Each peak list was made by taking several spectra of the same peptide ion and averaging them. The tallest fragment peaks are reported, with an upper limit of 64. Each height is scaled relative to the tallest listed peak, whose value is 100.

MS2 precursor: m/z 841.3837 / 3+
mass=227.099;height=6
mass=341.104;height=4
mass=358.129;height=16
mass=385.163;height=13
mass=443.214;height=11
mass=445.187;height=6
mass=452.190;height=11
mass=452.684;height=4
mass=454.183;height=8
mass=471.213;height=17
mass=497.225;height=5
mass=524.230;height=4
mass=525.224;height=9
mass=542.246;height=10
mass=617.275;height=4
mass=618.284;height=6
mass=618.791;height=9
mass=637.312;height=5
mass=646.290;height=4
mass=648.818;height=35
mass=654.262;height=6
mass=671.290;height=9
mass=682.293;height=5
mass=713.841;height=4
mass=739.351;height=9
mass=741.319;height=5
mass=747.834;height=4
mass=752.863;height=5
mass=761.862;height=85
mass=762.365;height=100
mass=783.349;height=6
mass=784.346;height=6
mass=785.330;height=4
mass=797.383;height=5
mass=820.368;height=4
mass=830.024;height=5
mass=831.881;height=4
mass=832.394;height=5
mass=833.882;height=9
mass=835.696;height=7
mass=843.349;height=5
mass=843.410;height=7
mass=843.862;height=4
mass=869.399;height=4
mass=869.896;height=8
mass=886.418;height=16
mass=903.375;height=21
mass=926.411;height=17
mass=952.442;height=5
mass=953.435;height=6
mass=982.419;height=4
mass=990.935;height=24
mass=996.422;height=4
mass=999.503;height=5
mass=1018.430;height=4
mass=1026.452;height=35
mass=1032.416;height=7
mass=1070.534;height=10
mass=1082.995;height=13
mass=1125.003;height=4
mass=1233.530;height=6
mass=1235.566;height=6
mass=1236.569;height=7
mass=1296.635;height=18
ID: DAGNLAENATAYVSLEPC[+57.0215]NHYGR
Confidence: secure, 99%
Monoisotopic mass: 2521.1292 Da; From protein: Riboflavin biosynthesis protein PYRD, chloroplastic (PYRD, B6TRH4); Location: 103-125; Taxon: Zea mays; Order not shown by the fragments: D1-N4, Y12-L15, P17-C18, N19-R23
Peaks accounted for: {"341.104": "b4-17", "358.129": "b4", "443.214": "a5", "452.190": "y7(2+)", "452.684": "y7(2+) isotope", "454.183": "b5-17", "471.213": "b5", "524.230": "b6-18", "525.224": "b6-17", "542.246": "b6", "646.290": "y5", "654.262": "b7-17", "671.290": "b7", "747.834": "y12(2+)", "783.349": "y13(2+)", "785.330": "b8", "833.882": "y14(2+)", "835.696": "p-17(3+)", "869.399": "y15(2+)", "869.896": "y15(2+) isotope", "903.375": "y7", "926.411": "y16(2+)", "982.419": "y17-17(2+)", "990.935": "y17(2+)", "1026.452": "y18(2+)", "1032.416": "y8", "1082.995": "y19(2+)"}

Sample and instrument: Biological source: Zea mays. Dissociation method: CID.